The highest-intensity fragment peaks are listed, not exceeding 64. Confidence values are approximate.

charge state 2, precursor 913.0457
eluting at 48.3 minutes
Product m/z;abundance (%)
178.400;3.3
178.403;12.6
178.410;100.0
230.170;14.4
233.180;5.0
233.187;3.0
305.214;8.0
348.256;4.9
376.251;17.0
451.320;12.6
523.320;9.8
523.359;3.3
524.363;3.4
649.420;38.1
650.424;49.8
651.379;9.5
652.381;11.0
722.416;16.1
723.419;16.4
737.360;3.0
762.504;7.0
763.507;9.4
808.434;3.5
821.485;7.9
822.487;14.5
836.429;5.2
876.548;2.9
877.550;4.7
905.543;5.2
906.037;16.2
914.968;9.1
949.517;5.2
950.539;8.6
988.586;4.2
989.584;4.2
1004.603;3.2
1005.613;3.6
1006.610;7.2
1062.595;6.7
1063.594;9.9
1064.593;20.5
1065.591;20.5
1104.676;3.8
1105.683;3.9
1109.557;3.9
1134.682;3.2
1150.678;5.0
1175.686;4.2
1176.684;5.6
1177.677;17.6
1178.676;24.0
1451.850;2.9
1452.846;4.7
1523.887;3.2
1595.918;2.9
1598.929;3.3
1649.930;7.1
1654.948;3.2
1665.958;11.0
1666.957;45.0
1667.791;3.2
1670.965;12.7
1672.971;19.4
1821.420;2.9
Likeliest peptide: (+304.21)-AFQAVQNLPTK(+304.21)
Certainty: 0.99
Competing matches: none found
Mass error: +0.8 ppm | Matched intensity: 21% | Bonds covered: 9 of 10 | Protein: Rho GTPase-activating protein 18 (ARHGAP18, Q8N392) | Taxon: Homo sapiens | Observed mass: 1824.077 Da | Order not shown by the fragments: P9-T10
Explained peaks: 451.320 y1, 649.420 y3, 762.504 y4, 876.548 y5, 1004.603 y6, 376.251 b1, 523.320 b2, 651.379 b3, 722.416 b4, 821.485 b5, 1063.594 b7, 348.256 a1, 305.214 intact tag, 1005.613 y6 isotope

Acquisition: Source species: Homo sapiens. Sample details: strain: HCT116; material: cell lysate; extract: soluble fraction after 48-58 °C heat gradient; multiplexed treatments: water control, O-acetyl-ADP-ribose, ADP-ribose, nicotinamide, NAD, AMP (1 mM each). Proteins were cut into peptides with trypsin. Fragmentation: HCD; instrument: Orbitrap Fusion Lumos.